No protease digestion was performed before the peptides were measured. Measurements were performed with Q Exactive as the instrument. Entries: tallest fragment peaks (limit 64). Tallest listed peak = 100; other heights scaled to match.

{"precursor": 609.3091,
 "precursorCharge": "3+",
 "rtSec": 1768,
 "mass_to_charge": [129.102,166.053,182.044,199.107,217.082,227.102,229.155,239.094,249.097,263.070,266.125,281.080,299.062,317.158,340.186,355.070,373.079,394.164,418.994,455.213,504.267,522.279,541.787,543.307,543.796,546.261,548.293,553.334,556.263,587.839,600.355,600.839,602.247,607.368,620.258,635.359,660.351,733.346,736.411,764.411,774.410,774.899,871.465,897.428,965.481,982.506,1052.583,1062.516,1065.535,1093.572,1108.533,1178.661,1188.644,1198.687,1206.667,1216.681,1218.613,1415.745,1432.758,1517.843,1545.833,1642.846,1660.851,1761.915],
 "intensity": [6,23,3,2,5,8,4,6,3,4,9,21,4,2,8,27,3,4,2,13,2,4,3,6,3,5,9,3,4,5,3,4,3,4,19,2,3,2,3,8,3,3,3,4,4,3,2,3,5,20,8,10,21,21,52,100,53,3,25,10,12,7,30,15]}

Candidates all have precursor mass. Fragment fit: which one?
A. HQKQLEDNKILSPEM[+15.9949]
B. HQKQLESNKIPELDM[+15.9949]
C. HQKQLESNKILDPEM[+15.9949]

Which one? B, HQKQLESNKIPELDM[+15.9949].

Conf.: confident
What each peak is:
166.053 → y1
281.080 → y2
394.164 → y3
620.258 → y5
733.346 → y6
1062.516 → y9
266.125 → b2
522.279 → b4
635.359 → b5
764.411 → b6
965.481 → b8
1093.572 → b9
1206.667 → b10
1432.758 → b12
1545.833 → b13
1660.851 → b14
217.082 → y2-64
263.070 → y2-18
556.263 → y5-64
602.247 → y5-18
249.097 → b2-17
504.267 → b4-18
1188.644 → b10-18
1415.745 → b12-17
1642.846 → b14-18
607.368 → a5
736.411 → a6
1178.661 → a10
1517.843 → a13
199.107 → int(PE-28)
227.102 → int(PE)
340.186 → int(IPE)
455.213 → int(PELD)